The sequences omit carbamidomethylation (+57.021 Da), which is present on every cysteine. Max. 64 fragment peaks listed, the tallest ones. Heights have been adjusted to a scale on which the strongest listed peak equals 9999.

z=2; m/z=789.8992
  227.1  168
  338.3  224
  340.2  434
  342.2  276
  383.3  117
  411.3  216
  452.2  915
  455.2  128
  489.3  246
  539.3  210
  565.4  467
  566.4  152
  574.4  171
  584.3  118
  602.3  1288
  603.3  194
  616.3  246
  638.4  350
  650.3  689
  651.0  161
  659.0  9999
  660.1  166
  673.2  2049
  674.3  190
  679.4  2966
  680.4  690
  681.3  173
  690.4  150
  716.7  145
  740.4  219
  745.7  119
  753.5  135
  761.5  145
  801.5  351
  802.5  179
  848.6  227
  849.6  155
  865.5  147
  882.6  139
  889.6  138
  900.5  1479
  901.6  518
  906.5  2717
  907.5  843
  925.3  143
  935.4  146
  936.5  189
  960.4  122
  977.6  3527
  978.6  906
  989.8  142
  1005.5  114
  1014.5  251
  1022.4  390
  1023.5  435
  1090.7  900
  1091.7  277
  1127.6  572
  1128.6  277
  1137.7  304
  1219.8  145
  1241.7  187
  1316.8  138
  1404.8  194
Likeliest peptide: FDPELAQVNINYR (99%)
Chemical formula: C71H107N19O22; Calculated mass: 1577.7838 Da; Matched intensity: 81%; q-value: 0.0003; Source protein: DNA polymerase III, beta chain (dnaN, Q602E8); Taxon: Mesomycoplasma hyopneumoniae; Precursor neutral mass: 1577.784 Da
Fragment ions: 338.3 [y(2)], 452.2 [y(3)], 565.4 [y(4)], 679.4 [y(5)], 906.5 [y(7)], 977.6 [y(8)], 1090.7 [y(9)], 659.0 [y(11)^2+], 602.3 [b(5)], 673.2 [b(6)], 801.5 [b(7)], 900.5 [b(8)], 1014.5 [b(9)], 1127.6 [b(10)], 1241.7 [b(11)], 1404.8 [b(12)], 342.2 [b(3)-H2O], 566.4 [y(4) M+1], 603.3 [b(5) M+1], 674.3 [b(6) M+1], 680.4 [y(5) M+1], 802.5 [b(7) M+1], 901.6 [b(8) M+1], 907.5 [y(7) M+1], 978.6 [y(8) M+1], 1091.7 [y(9) M+1], 1128.6 [b(10) M+1]

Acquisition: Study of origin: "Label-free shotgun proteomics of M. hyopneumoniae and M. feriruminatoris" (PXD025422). Species in the dataset: Mesomycoplasma hyopneumoniae 232 and Mycoplasma feriruminatoris. Sample conditions: strain: 232; material: cells; medium: Hayflick medium without glucose with 0.5% sodium pyruvate; time: 48 h growth. The digestion used trypsin. Peptides were fragmented with CID and the spectra were recorded on LTQ Orbitrap Velos. Expect fragment mass errors of up to 0.5 m/z.